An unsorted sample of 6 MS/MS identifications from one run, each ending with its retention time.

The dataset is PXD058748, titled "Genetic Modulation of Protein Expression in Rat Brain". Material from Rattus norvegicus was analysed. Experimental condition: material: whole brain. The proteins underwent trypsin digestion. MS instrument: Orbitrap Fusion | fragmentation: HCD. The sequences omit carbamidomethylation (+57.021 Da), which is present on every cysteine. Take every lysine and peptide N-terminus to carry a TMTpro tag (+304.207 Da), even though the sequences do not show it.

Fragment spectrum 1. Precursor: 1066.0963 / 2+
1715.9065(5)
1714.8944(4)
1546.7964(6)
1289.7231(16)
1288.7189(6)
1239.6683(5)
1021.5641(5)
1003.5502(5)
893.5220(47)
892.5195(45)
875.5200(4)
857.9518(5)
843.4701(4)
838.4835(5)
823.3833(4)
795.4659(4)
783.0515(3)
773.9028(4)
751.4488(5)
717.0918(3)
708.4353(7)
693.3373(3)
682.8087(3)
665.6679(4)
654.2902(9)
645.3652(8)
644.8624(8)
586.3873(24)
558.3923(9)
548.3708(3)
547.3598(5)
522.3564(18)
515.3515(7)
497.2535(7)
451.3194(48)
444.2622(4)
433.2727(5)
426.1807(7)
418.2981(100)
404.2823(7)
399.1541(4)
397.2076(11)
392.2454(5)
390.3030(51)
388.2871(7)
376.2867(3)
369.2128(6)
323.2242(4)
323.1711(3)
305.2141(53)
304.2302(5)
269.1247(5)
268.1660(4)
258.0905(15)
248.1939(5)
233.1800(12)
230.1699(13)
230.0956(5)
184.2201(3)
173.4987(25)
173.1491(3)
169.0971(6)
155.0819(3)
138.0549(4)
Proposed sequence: LPAPCPGLEPSWAK
Confidence: 99%
Ion assignments:
155.08,int. PG
169.10,int. PA
230.10,int. PC-CO
258.09,int. PC
268.17,int. PGL
305.21,tag ion
390.30,a1
397.21,int. PGLE
418.30,b1
426.18,int. PAPC
451.32,y1
515.35,b2
522.36,y2
558.39,a3
586.39,b3
644.86,y9 2+
645.37,y9 2+ 13C
654.29,int. PCPGLE
708.44,y3
795.47,y4
843.47,b5
892.52,y5
893.52,y5 13C
1003.55,y6-H2O
1021.56,y6
1239.67,b9
1288.72,y9
Retention time: 78.2 min

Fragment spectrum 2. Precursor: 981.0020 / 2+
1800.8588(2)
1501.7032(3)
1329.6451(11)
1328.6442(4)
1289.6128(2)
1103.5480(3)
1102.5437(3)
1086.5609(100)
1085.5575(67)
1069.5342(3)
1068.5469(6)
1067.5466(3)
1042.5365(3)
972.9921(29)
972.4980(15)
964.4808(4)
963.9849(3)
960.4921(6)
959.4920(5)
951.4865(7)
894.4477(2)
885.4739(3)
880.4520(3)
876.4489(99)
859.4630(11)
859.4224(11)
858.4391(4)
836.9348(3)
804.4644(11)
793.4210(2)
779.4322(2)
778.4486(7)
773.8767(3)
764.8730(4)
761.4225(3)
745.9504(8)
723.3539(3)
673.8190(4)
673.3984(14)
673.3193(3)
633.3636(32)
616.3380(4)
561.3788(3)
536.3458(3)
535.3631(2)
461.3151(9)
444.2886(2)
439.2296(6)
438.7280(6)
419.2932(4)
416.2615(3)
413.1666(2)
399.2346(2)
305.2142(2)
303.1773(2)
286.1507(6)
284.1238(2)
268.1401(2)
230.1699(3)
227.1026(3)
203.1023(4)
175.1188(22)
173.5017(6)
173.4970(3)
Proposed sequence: RGDGADPEGEGVTLQR
Confidence: 99%
Ion assignments:
175.12,y1
227.10,int. PE
284.12,int. ADP
286.15,y2-NH3
303.18,y2
305.21,tag ion
399.23,y3-NH3
413.17,int. ADPE
416.26,y3
461.32,b1
616.34,b3-NH3
633.36,b3
673.32,b11 2+
673.40,y6
673.82,b11 2+ 13C
761.42,b5
858.44,b6-H2O
859.42,b6-NH3
859.46,y8
876.45,b6
972.50,parent-NH3 2+
972.99,parent-NH3 2+ 13C
1067.55,y10-H2O
1085.56,y10
1102.54,b8
1103.55,b8 13C
1328.64,y13
Retention time: 18.2 min

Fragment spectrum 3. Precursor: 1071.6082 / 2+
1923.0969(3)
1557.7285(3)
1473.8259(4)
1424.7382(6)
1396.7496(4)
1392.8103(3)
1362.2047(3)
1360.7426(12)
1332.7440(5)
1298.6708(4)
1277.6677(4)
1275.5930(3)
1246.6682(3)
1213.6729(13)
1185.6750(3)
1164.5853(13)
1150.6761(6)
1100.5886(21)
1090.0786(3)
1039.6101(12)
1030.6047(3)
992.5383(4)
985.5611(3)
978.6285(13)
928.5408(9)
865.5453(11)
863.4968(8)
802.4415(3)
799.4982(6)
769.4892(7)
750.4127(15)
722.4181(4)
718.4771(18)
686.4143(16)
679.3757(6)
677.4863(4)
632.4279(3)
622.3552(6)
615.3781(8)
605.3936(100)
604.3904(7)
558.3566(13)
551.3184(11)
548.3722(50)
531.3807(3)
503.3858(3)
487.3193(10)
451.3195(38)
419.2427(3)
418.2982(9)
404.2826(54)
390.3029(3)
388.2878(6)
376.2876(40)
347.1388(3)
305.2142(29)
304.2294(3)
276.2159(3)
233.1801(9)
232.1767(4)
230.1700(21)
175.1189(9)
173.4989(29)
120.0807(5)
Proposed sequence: VM(ox)AGALEGDIFIGPK
Confidence: 85%
Alternative assignments: VM(ox)AGALEGDLFIGPK (prob. 15%)
Ion assignments, assuming the first:
120.08,immonium F
305.21,tag ion
347.14,int. M(ox)AGA
376.29,a1
404.28,b1
451.32,y1
487.32,b2-CH4SO
548.37,y2
551.32,b2
558.36,b3-CH4SO
605.39,y3
615.38,b4-CH4SO
622.36,b3
679.38,b4
686.41,b5-CH4SO
718.48,y4
722.42,a5
750.41,b5
799.50,b6-CH4SO
863.50,b6
865.55,y5
928.54,b7-CH4SO
978.63,y6
985.56,b8-CH4SO
992.54,b7
1039.61,parent-CH4SO 2+
1100.59,b9-CH4SO
1150.68,y8
1164.59,b9
1213.67,b10-CH4SO
1277.67,b10
1360.74,b11-CH4SO
1392.81,y10
1396.75,a11
1424.74,b11
1473.83,b12-CH4SO
Retention time: 87.8 min

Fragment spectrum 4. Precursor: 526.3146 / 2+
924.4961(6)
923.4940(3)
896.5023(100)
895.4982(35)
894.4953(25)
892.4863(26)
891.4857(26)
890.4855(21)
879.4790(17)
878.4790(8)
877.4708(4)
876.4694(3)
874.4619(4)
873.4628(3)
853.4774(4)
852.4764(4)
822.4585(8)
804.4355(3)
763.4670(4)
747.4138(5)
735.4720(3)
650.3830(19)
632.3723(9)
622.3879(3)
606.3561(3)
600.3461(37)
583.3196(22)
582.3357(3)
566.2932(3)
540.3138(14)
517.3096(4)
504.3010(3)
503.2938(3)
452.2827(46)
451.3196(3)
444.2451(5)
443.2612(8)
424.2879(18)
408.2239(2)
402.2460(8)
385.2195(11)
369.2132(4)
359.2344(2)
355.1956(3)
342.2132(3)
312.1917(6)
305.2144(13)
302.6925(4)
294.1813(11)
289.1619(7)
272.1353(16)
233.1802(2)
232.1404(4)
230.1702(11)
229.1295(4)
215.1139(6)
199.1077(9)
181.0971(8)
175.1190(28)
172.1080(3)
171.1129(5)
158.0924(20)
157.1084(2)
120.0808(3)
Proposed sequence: FPTLGGR
Confidence: 99%
Ion assignments:
120.08,immonium F
157.11,y1-H2O
158.09,y1-NH3
175.12,y1
215.11,y2-NH3
232.14,y2
272.14,y3-NH3
289.16,y3
294.18,int. PTL-H2O
305.21,tag ion
312.19,int. PTL
369.21,int. PTLG
385.22,y4-NH3
402.25,y4
424.29,a1
452.28,b1
503.29,y5
517.31,parent-H2O 2+
582.34,y6-H2O
583.32,y6-NH3
600.35,y6
622.39,a3
632.37,b3-H2O
650.38,b3
735.47,a4
763.47,b4
Retention time: 44.2 min

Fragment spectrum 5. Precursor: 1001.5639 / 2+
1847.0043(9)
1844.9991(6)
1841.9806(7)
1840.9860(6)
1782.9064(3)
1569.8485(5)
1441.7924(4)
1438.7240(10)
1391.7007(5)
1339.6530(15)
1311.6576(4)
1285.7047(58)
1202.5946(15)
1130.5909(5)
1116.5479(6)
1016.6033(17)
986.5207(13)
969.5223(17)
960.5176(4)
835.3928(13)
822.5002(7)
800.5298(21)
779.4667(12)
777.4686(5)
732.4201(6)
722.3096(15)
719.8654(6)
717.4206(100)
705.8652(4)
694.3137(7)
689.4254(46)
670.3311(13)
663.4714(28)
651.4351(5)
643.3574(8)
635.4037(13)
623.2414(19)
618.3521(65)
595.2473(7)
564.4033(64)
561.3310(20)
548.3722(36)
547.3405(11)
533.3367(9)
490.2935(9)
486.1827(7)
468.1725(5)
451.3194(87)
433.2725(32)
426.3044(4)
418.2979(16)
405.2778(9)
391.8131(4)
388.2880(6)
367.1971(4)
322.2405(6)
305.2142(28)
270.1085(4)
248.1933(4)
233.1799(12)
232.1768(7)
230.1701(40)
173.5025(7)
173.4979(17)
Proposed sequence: QGAGVPGDSEHVLK
Confidence: 99%
Ion assignments:
270.11,int. PGD
305.21,tag ion
405.28,a1
433.27,b1
451.32,y1
486.18,int. PGDSE
490.29,b2
533.34,a3
561.33,b3
564.40,y2
618.35,b4
623.24,int. PGDSEH
643.36,y9 2+
663.47,y3
670.33,b11 2+
689.43,a5
717.42,b5
719.87,b12 2+
800.53,y4
986.52,b8
1016.60,y6
1202.59,b10
1285.70,y9
1311.66,a11
1339.65,b11
1438.72,b12
1441.79,y11
1569.85,y13
Retention time: 31.0 min

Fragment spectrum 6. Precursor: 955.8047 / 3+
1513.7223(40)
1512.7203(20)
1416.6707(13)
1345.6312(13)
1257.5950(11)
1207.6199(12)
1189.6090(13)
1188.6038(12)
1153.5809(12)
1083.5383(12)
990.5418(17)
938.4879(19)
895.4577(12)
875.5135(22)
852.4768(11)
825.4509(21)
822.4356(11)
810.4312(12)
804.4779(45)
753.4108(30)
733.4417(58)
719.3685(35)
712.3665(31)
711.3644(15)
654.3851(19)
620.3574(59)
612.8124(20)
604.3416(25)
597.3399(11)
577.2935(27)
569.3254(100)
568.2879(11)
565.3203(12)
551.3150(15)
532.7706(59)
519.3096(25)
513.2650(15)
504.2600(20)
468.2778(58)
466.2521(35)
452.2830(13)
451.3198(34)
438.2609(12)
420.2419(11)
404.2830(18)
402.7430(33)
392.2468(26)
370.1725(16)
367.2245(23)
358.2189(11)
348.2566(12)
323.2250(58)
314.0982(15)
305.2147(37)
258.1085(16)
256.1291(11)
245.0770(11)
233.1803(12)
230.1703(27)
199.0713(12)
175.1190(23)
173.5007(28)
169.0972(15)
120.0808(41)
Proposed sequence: VDTIAADESFPASSSSSSWAVGPHR
Confidence: 99%
Ion assignments:
120.08,immonium F
175.12,y1
256.13,int. PAS
258.11,int. AAD
305.21,tag ion
404.28,b1
466.25,y4
519.31,b2
565.32,y5
620.36,b3
733.44,b4
804.48,b5
822.44,y7
875.51,b6
990.54,b7
1083.54,y10
1188.60,b9-H2O
1189.61,b9-H2O 13C
1257.60,y12
1512.72,y15
Retention time: 62.4 min